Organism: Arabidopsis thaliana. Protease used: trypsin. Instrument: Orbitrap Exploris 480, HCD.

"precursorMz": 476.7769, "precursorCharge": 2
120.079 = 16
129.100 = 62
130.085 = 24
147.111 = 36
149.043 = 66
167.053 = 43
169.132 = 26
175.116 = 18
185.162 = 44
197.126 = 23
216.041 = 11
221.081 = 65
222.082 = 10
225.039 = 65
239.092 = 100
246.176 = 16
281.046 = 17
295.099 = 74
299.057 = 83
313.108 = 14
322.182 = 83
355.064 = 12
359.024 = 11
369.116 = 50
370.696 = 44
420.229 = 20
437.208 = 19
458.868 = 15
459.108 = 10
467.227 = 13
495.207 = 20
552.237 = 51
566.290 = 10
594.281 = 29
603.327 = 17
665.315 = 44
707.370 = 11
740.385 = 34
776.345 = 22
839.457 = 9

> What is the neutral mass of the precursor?
Neutral mass: 951.539 Da; formula: (m/z − 1.00728) × 2.

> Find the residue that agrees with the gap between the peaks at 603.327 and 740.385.
Delta = 137.058; match: histidine (H) (residue mass 137.059).

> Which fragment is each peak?
147.11 = y1 +K | 246.18 = y2 +V | 603.33 = y5 +DEL | 740.39 = y6 +H | 370.70 = y6²⁺ | 839.46 = y7 +V | 420.23 = y7²⁺ | 594.28 = b5 | 707.37 = b6 +L | 129.10 = y1-H2O | 130.09 = y1-NH3 | 185.16 = a2 | 566.29 = a5

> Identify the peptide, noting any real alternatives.
IVHDELVK, confident

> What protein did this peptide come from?
Signal recognition particle subunit SRP54, chloroplastic (FFC, P37107), residues 153 to 160 (not unique: other genes encoding it, 1).

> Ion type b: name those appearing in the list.
b5 and b6.

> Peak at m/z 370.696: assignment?
m/z 370.696 = y6²⁺; the last 6 residues (HDELVK), charge 2+.